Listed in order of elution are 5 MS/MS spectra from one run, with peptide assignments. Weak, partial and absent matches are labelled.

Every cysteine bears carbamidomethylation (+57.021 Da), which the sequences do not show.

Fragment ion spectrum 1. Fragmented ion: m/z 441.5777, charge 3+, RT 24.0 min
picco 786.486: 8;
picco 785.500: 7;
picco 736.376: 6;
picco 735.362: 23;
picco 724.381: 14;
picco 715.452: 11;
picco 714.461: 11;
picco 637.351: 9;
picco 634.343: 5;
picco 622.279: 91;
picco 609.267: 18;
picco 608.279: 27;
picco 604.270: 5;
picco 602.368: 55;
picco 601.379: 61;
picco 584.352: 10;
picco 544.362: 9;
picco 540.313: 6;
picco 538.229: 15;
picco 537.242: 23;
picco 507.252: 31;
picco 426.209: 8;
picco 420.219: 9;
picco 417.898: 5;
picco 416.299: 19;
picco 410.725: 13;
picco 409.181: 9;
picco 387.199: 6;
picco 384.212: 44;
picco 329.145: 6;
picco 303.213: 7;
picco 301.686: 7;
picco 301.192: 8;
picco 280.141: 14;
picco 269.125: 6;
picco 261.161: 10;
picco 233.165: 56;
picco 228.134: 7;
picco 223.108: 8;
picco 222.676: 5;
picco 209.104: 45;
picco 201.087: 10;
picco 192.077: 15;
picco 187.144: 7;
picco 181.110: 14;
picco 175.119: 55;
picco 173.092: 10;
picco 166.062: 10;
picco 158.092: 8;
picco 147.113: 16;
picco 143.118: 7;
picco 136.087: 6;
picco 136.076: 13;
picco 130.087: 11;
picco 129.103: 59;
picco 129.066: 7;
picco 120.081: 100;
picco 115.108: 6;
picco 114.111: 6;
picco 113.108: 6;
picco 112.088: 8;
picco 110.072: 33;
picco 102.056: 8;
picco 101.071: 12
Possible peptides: {"AHAEQ[+0.9840]AIGQLKR": "70%", "AHAEQAIGQ[+0.9840]LKR": "15%", "AHAEQAIGQLKR via the M+1 peak": "10%"}
Protein's organism: Homo sapiens
What each peak is under the best match:
175.119: y1
303.213: y2
416.299: y3
544.362: y4
601.379: y5
301.192: y5²⁺
714.461: y6
785.500: y7
417.898: y11³⁺
209.104: b2
280.141: b3
409.181: b4
538.229: b5
609.267: b6
158.092: y1-NH3
584.352: y5-NH3
181.110: a2
101.071: imm(Q)
102.056: imm(E)
110.072: imm(H)
112.088: imm(R-NH3)
Likely co-fragmented peptide: FLDSTGSR (2+), giving b2 261.161, y4 420.219, y5 507.252, y6 622.279, y7 735.362

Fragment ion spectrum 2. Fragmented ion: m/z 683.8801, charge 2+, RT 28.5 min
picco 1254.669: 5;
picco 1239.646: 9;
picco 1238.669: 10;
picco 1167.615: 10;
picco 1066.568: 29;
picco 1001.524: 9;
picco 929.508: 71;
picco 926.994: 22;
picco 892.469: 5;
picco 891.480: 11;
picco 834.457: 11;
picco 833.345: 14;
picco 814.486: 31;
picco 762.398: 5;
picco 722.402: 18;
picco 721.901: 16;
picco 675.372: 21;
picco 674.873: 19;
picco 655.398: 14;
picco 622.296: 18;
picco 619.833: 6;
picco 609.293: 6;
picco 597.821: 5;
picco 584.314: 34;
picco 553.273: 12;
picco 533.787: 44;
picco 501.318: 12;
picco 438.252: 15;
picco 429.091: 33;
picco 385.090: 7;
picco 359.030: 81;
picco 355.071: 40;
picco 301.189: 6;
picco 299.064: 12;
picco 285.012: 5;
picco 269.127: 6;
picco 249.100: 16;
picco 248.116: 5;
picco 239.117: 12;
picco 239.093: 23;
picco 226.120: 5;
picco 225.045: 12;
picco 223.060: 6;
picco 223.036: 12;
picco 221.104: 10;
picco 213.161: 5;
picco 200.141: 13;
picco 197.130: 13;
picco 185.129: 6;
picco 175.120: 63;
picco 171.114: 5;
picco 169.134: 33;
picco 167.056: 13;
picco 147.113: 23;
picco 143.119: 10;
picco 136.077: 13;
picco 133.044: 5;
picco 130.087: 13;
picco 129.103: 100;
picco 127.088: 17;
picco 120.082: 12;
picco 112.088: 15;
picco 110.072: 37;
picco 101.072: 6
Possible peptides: {"KATHDEAINVLR": "90%"}
Modifications: none
Molecular formula: C58H99N19O19
Precursor error: +6.7 ppm
Backbone bonds with an ion: 7 of 11
Protein's organism: Homo sapiens
Residues whose order the peaks leave open: E6-I8, N9-L11
What each peak is:
175.120: y1
501.318: y4
814.486: y7
929.508: y8
1066.568: y9
533.787: y9²⁺
1167.615: y10
584.314: y10²⁺
1238.669: y11
619.833: y11²⁺
200.141: b2
301.189: b3
438.252: b4
553.273: b5
674.873: precursor-H2O²⁺
675.372: precursor-NH3²⁺
110.072: imm(H)
112.088: imm(R-NH3)

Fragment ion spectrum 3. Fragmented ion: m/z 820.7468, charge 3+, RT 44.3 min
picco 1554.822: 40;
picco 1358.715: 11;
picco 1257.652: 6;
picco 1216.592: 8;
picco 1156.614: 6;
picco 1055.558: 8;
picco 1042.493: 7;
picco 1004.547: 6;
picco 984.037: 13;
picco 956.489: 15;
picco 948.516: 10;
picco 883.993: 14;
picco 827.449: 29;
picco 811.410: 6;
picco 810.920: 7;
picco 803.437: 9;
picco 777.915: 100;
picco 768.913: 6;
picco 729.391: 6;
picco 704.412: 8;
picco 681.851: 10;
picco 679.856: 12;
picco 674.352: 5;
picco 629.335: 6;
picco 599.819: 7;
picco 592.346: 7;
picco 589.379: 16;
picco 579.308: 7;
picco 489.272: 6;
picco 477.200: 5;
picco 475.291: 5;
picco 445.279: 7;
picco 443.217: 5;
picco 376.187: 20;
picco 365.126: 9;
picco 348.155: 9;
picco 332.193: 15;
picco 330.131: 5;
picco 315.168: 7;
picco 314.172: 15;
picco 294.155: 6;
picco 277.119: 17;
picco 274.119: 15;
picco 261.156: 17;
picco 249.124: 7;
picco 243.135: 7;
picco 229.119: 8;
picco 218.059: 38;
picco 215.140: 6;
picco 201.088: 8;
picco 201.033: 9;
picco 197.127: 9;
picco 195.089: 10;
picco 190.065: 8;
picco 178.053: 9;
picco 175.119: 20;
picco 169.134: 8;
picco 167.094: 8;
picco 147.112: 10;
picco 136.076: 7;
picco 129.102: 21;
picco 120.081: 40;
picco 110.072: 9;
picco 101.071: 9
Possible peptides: {"GCFQAEIVPVTTTVHDDKGTKR via the M+1 peak": "65%", "GCFQ[+0.9840]AEIVPVTTTVHDDKGTKR": "25%"}
Protein's organism: Homo sapiens
What each peak is under the best match:
175.119: y1
589.379: y5
704.412: y6
956.489: y8
1055.558: y9
1156.614: y10
1257.652: y11
629.335: y11²⁺
1358.715: y12
679.856: y12²⁺
729.391: y13²⁺
1554.822: y14
777.915: y14²⁺
827.449: y15²⁺
883.993: y16²⁺
948.516: y17²⁺
984.037: y18²⁺
218.059: b2
365.126: b3
768.913: y14-H2O²⁺
190.065: a2
169.134: int(VP-CO)
197.127: int(VP)
201.088: int(AE)
215.140: int(EI-CO)
243.135: int(EI)
314.172: int(AEI)
101.071: imm(Q)
110.072: imm(H)
120.081: imm(F)

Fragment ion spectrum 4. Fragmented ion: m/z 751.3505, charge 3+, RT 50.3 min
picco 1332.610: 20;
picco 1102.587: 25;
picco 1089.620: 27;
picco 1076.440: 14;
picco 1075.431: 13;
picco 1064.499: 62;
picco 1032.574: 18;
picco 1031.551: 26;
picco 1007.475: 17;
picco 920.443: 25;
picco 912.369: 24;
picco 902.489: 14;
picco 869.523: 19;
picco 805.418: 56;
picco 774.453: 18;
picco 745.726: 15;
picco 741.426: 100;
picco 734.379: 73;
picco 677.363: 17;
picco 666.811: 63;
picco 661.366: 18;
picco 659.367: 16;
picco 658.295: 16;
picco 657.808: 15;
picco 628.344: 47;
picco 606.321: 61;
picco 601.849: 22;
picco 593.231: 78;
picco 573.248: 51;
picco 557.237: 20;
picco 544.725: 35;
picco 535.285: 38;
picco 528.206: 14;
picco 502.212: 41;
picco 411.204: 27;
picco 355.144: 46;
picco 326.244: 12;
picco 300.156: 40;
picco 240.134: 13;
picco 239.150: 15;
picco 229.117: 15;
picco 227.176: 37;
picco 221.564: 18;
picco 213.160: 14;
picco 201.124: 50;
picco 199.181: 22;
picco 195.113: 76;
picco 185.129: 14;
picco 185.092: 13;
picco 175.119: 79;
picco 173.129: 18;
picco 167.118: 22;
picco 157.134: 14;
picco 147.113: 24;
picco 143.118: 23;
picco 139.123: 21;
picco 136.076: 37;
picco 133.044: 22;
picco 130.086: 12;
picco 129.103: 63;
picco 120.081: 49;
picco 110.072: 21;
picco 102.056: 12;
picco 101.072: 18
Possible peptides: {"[+42.0106]-IGCFALSEPGNGSDAGAASTTAR": "90%"}
Modifications: acetylation on the N-terminus
Molecular formula: C92H146N28O36S
Precursor error: +5.4 ppm
Backbone bonds with an ion: 10 of 22
Protein's organism: Homo sapiens
Residues whose order the peaks leave open: I1-E8, P9-N11, S19-A22
What each peak is:
175.119: y1
535.285: y5
606.321: y6
677.363: y7
734.379: y8
805.418: y9
920.443: y10
1007.475: y11
1064.499: y12
666.811: y15²⁺
657.808: y15-H2O²⁺
658.295: y15-NH3²⁺
195.113: b2-H2O
355.144: b3-H2O
502.212: b4-H2O
573.248: b5-H2O
185.129: a2
173.129: int(LS-CO)
201.124: int(LS)
528.206: int(PGNGSD)
102.056: imm(E)
120.081: imm(F)
133.044: imm(C(cam))

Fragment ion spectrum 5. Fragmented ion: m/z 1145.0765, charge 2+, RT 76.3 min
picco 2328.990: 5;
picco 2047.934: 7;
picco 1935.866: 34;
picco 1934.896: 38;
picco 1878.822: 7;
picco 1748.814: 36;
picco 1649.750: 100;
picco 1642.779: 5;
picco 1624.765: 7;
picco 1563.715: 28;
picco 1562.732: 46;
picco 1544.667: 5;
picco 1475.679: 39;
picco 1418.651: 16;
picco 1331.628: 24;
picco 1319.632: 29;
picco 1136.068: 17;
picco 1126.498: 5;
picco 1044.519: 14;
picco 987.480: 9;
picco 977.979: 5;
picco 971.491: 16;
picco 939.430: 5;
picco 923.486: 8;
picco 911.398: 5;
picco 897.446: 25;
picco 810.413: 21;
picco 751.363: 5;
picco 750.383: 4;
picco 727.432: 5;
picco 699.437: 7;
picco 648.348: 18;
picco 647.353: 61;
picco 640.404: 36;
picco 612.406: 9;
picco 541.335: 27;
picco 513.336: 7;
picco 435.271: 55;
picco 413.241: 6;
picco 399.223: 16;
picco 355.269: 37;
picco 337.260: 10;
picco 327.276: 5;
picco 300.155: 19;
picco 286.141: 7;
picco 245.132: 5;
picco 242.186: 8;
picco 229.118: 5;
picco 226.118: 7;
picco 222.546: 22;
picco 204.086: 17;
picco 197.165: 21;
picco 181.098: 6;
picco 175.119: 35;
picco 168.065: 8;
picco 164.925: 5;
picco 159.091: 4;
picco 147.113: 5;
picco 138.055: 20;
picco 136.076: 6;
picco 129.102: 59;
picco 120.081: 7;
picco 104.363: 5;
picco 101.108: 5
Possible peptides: {"KLIGEVSSGSGETFSYPDFLR": "99%"}
Modifications: none
Molecular formula: C103H157N25O34
Precursor error: +2.6 ppm
Backbone bonds with an ion: 15 of 20
Protein's organism: Homo sapiens
Residues whose order the peaks leave open: K1-L2, G11-T13, P17-D18, F19-L20
What each peak is:
175.119: y1
435.271: y3
647.353: y5
810.413: y6
897.446: y7
1044.519: y8
1331.628: y11
1418.651: y12
1475.679: y13
1649.750: y15
1748.814: y16
939.430: y17²⁺
1934.896: y18
2047.934: y19
242.186: b2
355.269: b3
541.335: b5
640.404: b6
727.432: b7
1642.779: b16
337.260: b3-H2O
1624.765: b16-H2O
101.108: a1
327.276: a3
513.336: a5
612.406: a6
699.437: a7
1136.068: precursor-H2O²⁺
229.118: int(EV)
286.141: int(GEV)
300.155: int(IGE)
399.223: int(IGEV)
413.241: int(LIGE)
120.081: imm(F)
136.076: imm(Y)

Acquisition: In terms of species, the sample is from Homo sapiens. Sample details: material: liver tissue; method: LC-MS/MS, Q Exactive HF. Proteolytic enzyme: trypsin. The spectra were recorded with HCD fragmentation.